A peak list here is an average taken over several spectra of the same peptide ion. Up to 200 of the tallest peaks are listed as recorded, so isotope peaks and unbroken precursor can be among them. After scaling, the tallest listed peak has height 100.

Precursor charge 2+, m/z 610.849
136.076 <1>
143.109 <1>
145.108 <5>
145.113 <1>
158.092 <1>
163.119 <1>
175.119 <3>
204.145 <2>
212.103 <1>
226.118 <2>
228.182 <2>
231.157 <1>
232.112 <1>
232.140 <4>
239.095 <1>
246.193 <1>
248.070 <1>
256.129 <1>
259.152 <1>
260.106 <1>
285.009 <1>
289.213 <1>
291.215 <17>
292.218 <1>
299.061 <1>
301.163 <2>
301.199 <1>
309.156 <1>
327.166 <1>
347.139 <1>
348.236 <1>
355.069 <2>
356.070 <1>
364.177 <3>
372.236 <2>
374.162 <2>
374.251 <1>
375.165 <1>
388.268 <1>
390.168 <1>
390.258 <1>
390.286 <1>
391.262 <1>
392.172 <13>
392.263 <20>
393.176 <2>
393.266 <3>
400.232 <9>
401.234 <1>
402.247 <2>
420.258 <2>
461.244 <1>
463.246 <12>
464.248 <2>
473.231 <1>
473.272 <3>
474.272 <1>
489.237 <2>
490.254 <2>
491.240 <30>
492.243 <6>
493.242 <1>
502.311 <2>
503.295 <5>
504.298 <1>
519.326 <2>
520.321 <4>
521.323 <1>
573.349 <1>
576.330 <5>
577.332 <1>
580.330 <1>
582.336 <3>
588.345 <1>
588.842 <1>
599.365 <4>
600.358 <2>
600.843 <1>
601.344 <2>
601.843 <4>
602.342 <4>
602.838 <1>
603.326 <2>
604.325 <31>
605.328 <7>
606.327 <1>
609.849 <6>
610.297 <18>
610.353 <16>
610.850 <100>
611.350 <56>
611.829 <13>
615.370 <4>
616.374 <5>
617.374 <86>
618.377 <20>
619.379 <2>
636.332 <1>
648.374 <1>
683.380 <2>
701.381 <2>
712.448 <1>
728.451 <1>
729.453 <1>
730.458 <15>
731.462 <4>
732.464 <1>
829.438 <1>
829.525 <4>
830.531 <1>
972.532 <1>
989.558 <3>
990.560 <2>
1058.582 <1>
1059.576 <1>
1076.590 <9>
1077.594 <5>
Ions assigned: 291.215: y1, 392.263: y2, 520.321: y3, 617.374: y4, 730.458: y5, 829.525: y6, 989.558: y7, 232.140: b1, 392.172: b2, 491.240: b3, 604.325: b4, 701.381: b5, 829.438: b6, 374.251: y2-H2O, 502.311: y3-H2O, 503.295: y3-NH3, 599.365: y4-H2O, 712.448: y5-H2O, 972.532: y7-NH3, 374.162: b2-H2O, 473.231: b3-H2O, 204.145: a1, 364.177: a2, 463.246: a3, 576.330: a4, 601.843: prec-H2O 2+, 610.850: prec 2+, 226.118: internal PQ, 232.112: internal C[+57.0215]V-CO, 260.106: internal C[+57.0215]V, 309.156: internal PQT-H2O, 327.166: internal PQT, 145.108: cleaved tag, 292.218: y1 13C, 375.165: b2-H2O 13C, 393.176: b2 13C, 393.266: y2 13C, 464.248: a3 13C, 492.243: b3 13C, 493.242: b3 13C2, 504.298: y3-NH3 13C, 521.323: y3 13C, 577.332: a4 13C, 602.342: prec-H2O 2+ 13C, 602.838: prec-H2O 2+ 13C2, 605.328: b4 13C, 606.327: b4 13C2, 611.350: prec 2+ 13C, 618.377: y4 13C, 619.379: y4 13C2, 731.462: y5 13C, 732.464: y5 13C2, 830.531: y6 13C, 990.560: y7 13C
Interpretation: [+144.1021]-SC[+57.0215]VLPQTK[+144.1021] (confidence 0.99)
Calculated monoisotopic mass: 1219.6838 Da
Share of listed intensity explained: 77%
Order taken from the database: none

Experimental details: Sample species: Plasmodium falciparum. Fragmentation by HCD.